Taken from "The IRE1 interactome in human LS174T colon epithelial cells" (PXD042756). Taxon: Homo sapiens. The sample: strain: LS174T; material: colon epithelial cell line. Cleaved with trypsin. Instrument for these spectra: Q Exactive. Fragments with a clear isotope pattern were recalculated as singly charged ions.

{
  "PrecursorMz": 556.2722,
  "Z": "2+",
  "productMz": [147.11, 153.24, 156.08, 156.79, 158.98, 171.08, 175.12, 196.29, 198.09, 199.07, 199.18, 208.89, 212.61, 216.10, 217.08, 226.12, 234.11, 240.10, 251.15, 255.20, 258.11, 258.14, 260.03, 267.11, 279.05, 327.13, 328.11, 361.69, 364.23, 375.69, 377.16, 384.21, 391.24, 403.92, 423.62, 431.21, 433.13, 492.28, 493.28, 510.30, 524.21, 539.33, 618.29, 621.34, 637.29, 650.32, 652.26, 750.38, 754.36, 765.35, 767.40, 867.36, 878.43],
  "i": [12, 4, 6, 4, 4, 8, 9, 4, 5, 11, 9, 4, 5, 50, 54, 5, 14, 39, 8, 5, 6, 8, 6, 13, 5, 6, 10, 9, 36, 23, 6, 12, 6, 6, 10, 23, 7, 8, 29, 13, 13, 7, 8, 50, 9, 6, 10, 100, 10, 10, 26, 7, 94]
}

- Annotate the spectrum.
  y(2) +QS (234.11), b(3) +LIH (364.23), b(4) +E (493.28), b(5) +Q (621.34), b(6) +E (750.38), b(6)^2 (375.69), b(7) +Q (878.43), y(2)-H2O (216.10), y(2)-NH3 (217.08), y(7)-H2O (867.36), b(7)-NH3^2 (431.21), a(2) (199.18), EQ-H2O internal (240.10), IH internal (251.15), EQ internal (258.11), HE internal (267.11), HEQE internal (524.21)

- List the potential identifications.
  LIHEQEQQS
Confidence: almost certain, 98%
Close rivals: none

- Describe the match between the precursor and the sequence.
  Theoretical m/z 556.2726; mass error -0.6 ppm.

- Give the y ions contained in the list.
  y2.

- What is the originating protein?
  Protein S100-A16 (S100A16, Q96FQ6), residues 93 to 101.